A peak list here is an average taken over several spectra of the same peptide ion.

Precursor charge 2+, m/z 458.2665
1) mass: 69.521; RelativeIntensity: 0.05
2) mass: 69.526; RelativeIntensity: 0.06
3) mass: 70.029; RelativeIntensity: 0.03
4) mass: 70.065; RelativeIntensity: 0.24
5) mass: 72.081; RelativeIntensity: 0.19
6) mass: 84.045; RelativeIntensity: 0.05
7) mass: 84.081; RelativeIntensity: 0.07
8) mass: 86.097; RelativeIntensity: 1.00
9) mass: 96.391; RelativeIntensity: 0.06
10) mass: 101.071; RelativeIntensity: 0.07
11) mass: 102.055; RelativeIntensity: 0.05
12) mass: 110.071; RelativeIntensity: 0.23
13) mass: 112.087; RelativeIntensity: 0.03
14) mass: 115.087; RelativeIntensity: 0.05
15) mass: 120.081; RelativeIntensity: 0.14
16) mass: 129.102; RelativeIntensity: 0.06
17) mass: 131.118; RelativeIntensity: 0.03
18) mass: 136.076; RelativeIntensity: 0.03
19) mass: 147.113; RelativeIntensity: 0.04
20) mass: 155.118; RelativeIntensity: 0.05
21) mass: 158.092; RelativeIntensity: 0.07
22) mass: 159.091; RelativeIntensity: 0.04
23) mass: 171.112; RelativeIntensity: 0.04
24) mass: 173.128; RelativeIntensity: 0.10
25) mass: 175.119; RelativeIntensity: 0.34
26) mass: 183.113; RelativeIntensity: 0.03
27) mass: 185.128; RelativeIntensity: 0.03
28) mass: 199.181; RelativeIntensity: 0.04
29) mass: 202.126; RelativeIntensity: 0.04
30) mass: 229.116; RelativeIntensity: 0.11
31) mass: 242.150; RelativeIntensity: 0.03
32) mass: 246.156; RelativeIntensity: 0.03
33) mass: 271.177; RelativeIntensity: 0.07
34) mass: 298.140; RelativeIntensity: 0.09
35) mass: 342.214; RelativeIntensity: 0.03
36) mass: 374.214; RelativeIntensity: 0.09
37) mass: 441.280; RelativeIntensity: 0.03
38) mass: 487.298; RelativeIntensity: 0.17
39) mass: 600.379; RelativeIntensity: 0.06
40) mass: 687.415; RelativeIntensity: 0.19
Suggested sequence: N[Deamidated]LSLLQAR
How sure: 0.99
Elemental formula: C39H70N12O13; From protein: Outer membrane protein TolC (tolC, P02930); Species: Escherichia coli; Order taken from the database: N1-L2
Explained peaks: Q-NH3 immonium at 84.045, L/I immonium at 86.097, Q immonium at 101.071, R-NH3 immonium at 112.087, y1-NH3 at 158.092, y1 at 175.119, b2 at 229.116, LQ internal at 242.150, y2 at 246.156, b3-H2O at 298.140, y3 at 374.214, y4 at 487.298, y5 at 600.379, y6 at 687.415

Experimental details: The sample was obtained from Escherichia coli. Fragment ions were generated by HCD.